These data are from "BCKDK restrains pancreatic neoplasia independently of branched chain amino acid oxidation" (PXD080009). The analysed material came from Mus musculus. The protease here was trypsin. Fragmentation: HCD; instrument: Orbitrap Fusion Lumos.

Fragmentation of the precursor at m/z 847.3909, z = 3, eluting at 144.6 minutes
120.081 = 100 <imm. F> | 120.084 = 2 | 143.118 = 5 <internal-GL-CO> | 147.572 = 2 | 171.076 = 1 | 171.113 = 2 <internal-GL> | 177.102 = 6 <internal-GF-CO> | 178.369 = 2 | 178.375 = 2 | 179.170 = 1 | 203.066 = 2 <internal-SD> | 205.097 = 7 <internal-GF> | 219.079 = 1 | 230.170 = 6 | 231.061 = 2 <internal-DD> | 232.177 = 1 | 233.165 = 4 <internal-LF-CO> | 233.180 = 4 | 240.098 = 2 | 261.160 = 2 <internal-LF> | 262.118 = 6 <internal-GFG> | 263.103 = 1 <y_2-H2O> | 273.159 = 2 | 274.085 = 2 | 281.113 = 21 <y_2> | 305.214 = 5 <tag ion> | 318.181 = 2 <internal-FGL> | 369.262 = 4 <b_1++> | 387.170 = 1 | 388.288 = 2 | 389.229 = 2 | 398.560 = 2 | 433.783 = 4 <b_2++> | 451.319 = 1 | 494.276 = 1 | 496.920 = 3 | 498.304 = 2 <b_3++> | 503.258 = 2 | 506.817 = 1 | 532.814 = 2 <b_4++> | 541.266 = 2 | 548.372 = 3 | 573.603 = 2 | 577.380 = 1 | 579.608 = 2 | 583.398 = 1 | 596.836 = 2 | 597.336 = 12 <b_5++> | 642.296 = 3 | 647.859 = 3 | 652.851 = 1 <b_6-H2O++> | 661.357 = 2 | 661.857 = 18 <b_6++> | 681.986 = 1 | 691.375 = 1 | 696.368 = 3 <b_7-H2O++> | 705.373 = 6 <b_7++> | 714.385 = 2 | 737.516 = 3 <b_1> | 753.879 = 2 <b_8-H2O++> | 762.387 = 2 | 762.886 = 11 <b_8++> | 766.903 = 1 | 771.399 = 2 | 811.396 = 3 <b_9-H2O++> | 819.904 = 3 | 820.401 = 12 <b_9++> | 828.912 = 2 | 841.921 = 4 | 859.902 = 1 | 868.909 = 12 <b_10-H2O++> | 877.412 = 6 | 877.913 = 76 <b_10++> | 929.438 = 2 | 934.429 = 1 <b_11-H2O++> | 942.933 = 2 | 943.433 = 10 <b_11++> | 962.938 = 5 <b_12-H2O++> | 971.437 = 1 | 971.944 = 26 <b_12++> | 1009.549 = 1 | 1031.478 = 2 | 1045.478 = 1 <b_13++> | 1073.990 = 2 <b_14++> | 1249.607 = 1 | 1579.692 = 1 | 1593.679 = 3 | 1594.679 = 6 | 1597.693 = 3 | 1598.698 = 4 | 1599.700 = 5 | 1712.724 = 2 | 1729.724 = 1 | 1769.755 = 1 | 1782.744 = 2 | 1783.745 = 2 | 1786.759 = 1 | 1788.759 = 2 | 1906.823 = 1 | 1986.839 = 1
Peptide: [TMTpro]-K[TMTpro]EES[Dehydrated]EESDDDMGFGLFD (highly likely, 85%); none of these (less likely, 15%)
PTMs: a TMTpro tag on the N-terminus, a TMTpro tag on K1 and dehydration on S4 | Formula: C97[13C]14H164N20[15N]4O41S | Precursor error: -1.9 ppm | Backbone bonds with an ion: 15 of 16 | Order not fixed by the main ion series: F16-D17